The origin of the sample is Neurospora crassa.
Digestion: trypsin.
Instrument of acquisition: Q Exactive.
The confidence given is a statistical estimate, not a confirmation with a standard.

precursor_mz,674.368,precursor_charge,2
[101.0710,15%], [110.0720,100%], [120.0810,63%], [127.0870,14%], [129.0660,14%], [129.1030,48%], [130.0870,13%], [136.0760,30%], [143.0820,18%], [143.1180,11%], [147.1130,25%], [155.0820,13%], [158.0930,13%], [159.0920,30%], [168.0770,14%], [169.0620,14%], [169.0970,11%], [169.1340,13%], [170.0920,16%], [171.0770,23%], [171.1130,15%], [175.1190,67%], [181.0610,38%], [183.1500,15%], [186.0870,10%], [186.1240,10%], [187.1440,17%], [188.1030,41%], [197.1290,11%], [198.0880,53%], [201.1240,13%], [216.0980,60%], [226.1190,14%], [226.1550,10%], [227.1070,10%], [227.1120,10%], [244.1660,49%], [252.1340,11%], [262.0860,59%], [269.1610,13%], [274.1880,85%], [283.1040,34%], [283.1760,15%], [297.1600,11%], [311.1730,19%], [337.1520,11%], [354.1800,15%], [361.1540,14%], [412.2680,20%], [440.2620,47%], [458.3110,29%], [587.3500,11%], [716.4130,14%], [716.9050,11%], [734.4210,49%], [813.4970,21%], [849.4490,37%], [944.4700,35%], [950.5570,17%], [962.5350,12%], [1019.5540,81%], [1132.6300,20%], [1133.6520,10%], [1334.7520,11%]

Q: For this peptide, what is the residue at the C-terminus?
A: Arginine, written R.

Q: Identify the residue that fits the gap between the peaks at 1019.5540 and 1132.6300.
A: The residue matching the gap of 113.0760 is leucine or isoleucine (L/I), residue mass 113.0841.

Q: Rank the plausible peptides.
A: {"NTIGLDFEGLIR": "99%"}

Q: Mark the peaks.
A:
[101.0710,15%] ?, [110.0720,100%] ?, [120.0810,63%] F immonium, [127.0870,14%] ?, [129.0660,14%] ?, [129.1030,48%] ?, [130.0870,13%] ?, [136.0760,30%] ?, [143.0820,18%] ?, [143.1180,11%] ?, [147.1130,25%] ?, [155.0820,13%] ?, [158.0930,13%] y1-17, [159.0920,30%] ?, [168.0770,14%] ?, [169.0620,14%] ?, [169.0970,11%] ?, [169.1340,13%] ?, [170.0920,16%] ?, [171.0770,23%] ?, [171.1130,15%] ?, [175.1190,67%] y1, [181.0610,38%] ?, [183.1500,15%] ?, [186.0870,10%] ?, [186.1240,10%] ?, [187.1440,17%] ?, [188.1030,41%] a2, [197.1290,11%] ?, [198.0880,53%] b2-18, [201.1240,13%] ?, [216.0980,60%] b2, [226.1190,14%] ?, [226.1550,10%] ?, [227.1070,10%] ?, [227.1120,10%] ?, [244.1660,49%] ?, [252.1340,11%] ?, [262.0860,59%] ?, [269.1610,13%] ?, [274.1880,85%] ?, [283.1040,34%] ?, [283.1760,15%] ?, [297.1600,11%] ?, [311.1730,19%] b3-18, [337.1520,11%] ?, [354.1800,15%] ?, [361.1540,14%] ?, [412.2680,20%] ?, [440.2620,47%] ?, [458.3110,29%] y4, [587.3500,11%] y5, [716.4130,14%] y6-18, [716.9050,11%] ?, [734.4210,49%] y6, [813.4970,21%] ?, [849.4490,37%] y7, [944.4700,35%] ?, [950.5570,17%] ?, [962.5350,12%] y8, [1019.5540,81%] y9, [1132.6300,20%] y10, [1133.6520,10%] ?, [1334.7520,11%] ?

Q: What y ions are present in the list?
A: y1, y4, y5, y6, y7, y8, y9 and y10.

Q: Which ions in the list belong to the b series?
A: b2.

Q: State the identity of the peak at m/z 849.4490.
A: At m/z 849.4490: y7, corresponding to the last 7 residues (DFEGLIR), charge 1+.